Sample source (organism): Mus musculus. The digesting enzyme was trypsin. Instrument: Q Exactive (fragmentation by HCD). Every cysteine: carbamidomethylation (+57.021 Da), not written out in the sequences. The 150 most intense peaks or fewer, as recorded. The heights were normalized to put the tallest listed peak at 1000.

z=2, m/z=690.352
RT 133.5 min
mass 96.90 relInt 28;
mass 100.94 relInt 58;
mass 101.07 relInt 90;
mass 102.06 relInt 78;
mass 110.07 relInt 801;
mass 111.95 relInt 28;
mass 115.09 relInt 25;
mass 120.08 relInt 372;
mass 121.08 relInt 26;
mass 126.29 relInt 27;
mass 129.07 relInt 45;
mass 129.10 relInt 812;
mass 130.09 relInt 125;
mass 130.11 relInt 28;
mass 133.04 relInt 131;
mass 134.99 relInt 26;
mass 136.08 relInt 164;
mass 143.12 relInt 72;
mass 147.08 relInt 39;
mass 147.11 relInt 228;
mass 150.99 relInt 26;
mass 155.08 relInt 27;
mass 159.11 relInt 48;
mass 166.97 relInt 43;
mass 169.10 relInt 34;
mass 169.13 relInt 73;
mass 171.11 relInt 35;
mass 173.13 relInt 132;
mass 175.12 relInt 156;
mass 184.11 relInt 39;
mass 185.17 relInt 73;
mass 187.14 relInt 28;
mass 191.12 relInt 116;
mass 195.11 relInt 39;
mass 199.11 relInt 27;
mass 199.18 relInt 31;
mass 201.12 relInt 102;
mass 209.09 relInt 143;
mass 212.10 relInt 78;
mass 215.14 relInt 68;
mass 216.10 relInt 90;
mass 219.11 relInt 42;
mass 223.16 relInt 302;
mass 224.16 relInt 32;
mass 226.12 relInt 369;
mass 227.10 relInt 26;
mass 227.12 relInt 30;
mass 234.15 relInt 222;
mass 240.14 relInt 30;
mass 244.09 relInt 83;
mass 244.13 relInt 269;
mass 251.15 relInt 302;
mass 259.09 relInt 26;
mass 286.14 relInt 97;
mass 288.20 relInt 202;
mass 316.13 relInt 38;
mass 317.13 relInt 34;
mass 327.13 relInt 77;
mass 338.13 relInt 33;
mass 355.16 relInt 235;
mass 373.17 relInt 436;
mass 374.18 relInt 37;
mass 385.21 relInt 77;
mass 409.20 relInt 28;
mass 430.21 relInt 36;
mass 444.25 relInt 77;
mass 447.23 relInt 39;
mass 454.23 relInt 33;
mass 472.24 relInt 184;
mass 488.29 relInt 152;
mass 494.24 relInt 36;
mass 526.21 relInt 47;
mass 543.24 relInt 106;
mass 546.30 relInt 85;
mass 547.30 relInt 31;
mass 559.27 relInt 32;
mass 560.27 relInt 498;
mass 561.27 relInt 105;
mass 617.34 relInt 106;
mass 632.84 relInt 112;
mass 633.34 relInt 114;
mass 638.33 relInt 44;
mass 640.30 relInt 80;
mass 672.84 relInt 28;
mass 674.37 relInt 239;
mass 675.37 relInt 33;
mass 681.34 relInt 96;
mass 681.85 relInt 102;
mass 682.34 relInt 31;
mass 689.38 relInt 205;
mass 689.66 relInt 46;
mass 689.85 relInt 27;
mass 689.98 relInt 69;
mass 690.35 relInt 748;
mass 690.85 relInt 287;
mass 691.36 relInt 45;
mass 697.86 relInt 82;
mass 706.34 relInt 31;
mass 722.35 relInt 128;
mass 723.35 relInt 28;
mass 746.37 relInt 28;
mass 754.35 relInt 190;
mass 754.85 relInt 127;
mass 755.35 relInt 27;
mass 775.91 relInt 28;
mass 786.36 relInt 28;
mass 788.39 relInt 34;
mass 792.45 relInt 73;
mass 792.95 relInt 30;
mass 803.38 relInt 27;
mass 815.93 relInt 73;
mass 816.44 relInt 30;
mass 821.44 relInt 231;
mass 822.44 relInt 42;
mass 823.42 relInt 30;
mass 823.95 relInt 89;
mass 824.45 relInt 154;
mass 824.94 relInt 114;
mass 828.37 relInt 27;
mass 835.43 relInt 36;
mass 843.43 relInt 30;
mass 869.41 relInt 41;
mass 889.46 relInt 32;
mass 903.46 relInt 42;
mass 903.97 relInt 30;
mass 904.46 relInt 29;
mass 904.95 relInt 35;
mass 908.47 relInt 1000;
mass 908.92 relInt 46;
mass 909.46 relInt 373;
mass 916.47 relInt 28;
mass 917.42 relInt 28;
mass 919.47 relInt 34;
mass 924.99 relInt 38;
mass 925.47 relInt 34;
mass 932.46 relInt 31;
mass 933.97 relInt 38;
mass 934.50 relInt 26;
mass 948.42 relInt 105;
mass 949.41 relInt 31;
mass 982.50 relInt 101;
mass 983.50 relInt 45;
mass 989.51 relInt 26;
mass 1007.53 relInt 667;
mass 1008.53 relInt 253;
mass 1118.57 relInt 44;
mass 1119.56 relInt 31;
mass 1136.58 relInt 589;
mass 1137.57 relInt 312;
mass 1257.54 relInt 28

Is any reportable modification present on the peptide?
None to report.

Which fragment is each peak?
{"175.12": "y1", "288.20": "y2", "488.29": "y4", "674.37": "y5", "821.44": "y6", "908.47": "y7", "1007.53": "y8", "1136.58": "y9", "632.84": "y10 2+", "244.13": "b2", "373.17": "b3", "472.24": "b4", "559.27": "b5", "706.34": "b6", "989.51": "y8-H2O", "1118.57": "y9-H2O", "1119.56": "y9-NH3", "560.27": "y9-NH3 2+", "226.12": "b2-H2O", "227.10": "b2-NH3", "355.16": "b3-H2O", "454.23": "b4-H2O", "444.25": "a4", "681.34": "precursor-H2O 2+", "681.85": "precursor-NH3 2+", "690.35": "precursor 2+", "102.06": "imm E", "120.08": "imm F", "121.08": "imm F 13C", "227.12": "b2-H2O 13C", "374.18": "b3 13C", "633.34": "y10 2+ 13C", "675.37": "y5 13C", "690.85": "precursor 2+ 13C", "691.36": "precursor 2+ 13C2", "822.44": "y6 13C", "909.46": "y7 13C", "1008.53": "y8 13C", "1137.57": "y9 13C"}

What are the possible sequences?
DKEVSFWAELR
Conf.: 99%
Alternatives: none

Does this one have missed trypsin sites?
Number missed: 1, directly after K2.

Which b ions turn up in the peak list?
b2, b3, b4, b5 and b6.

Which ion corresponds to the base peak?
Peak at m/z 908.47, assigned y7: the last 7 residues (SFWAELR), charge 1+.

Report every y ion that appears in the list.
y1, y2, y4, y5, y6, y7, y8, y9 and y10.